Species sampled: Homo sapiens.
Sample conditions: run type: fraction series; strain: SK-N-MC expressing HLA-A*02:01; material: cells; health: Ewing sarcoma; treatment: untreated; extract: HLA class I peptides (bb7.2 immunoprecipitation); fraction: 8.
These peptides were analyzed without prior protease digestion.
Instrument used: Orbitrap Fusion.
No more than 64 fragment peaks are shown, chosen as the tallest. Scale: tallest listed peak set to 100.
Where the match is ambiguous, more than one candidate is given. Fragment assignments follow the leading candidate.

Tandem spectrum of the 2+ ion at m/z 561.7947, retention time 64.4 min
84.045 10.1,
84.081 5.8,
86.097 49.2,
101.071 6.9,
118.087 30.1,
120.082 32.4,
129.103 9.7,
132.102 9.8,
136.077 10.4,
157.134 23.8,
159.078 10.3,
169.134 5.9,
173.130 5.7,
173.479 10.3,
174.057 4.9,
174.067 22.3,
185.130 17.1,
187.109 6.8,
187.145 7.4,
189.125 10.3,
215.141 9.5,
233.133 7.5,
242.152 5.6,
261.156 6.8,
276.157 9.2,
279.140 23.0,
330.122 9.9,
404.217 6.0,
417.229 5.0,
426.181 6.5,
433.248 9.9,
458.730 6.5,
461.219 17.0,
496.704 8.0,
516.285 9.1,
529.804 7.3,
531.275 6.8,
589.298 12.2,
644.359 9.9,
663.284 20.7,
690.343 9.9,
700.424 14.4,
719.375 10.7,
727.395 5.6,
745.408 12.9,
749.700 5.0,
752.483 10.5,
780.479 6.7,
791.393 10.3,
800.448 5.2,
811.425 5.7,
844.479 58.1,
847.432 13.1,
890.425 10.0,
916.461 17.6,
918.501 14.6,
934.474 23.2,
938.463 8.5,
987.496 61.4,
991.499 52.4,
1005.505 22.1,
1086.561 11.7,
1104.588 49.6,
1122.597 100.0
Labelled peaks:
| m/z | ion |
|---|---|
| 84.045 | imm Q-NH3 |
| 86.097 | imm L/I |
| 101.071 | imm Q |
| 118.087 | y1 |
| 120.082 | imm F |
| 157.134 | a2 |
| 185.130 | b2 |
| 189.125 | y2 |
| 276.157 | y3 |
| 404.217 | y5 |
| 433.248 | b4 |
| 516.285 | b5-H2O |
| 589.298 | y7 |
| 690.343 | y8 |
| 719.375 | b7 |
| 791.393 | y9 |
| 847.432 | b9 |
| 916.461 | b10-H2O |
| 934.474 | b10 |
| 938.463 | y10 |
| 987.496 | b11-H2O |
| 1005.505 | b11 |
Possible sequences:
1) AIFTTGQGASAV 0.99
Mods: none | Molecular formula: C49H79N13O17 | Precursor mass error: +2.8 ppm | Bond coverage: 8 of 11 | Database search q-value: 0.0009 | Protein's organism: Homo sapiens | Order not fixed by the main ion series: A1-I2, G6-Q7, G8-A9